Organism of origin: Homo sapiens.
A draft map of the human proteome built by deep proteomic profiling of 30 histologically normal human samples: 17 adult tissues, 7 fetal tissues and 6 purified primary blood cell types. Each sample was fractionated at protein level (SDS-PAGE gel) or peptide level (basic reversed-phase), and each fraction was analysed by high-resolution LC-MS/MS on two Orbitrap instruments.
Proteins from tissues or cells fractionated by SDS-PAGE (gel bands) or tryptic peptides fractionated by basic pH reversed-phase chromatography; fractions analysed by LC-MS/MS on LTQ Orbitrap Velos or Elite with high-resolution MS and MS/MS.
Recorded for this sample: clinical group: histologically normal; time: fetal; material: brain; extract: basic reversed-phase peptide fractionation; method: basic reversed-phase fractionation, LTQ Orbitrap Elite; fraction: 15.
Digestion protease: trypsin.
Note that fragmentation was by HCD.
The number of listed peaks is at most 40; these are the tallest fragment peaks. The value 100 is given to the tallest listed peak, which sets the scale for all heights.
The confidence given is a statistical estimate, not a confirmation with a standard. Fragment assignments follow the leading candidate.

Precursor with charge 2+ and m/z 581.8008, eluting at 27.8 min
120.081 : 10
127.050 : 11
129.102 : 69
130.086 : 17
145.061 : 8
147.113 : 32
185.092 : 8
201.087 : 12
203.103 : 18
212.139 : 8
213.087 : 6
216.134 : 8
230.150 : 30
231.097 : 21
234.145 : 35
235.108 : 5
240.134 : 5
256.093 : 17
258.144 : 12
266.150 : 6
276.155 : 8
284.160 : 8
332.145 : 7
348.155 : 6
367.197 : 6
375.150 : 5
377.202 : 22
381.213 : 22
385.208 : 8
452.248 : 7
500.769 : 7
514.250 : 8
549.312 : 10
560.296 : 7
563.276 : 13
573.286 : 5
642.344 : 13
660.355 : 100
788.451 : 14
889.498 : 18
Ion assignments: 129.102 y1-H2O; 130.086 y1-NH3; 145.061 b1; 147.113 y1; 185.092 int(PS); 203.103 int(ET-CO); 212.139 int(TK-H2O); 213.087 int(ET-H2O); 230.150 int(TK); 231.097 int(ET); 256.093 b2-H2O; 258.144 y2-H2O; 266.150 int(PSV-H2O); 276.155 y2; 284.160 int(PSV); 375.150 b3; 377.202 y3; 385.208 int(PSVT); 500.769 y9-H2O²⁺; 514.250 int(PSVTE); 573.286 precursor-NH3²⁺; 642.344 y6-H2O; 660.355 y6; 788.451 y7; 889.498 y8
Candidate peptides:
* [Carbamyl]-TETKPSVTEK (99%)
Modifications: carbamylation on the N-terminus; Molecular formula: C48H83N13O20; Theoretical neutral mass: 1161.5877 Da; Cleavages seen: 7 of 9; Species: Homo sapiens; Precursor neutral mass: 1161.587 Da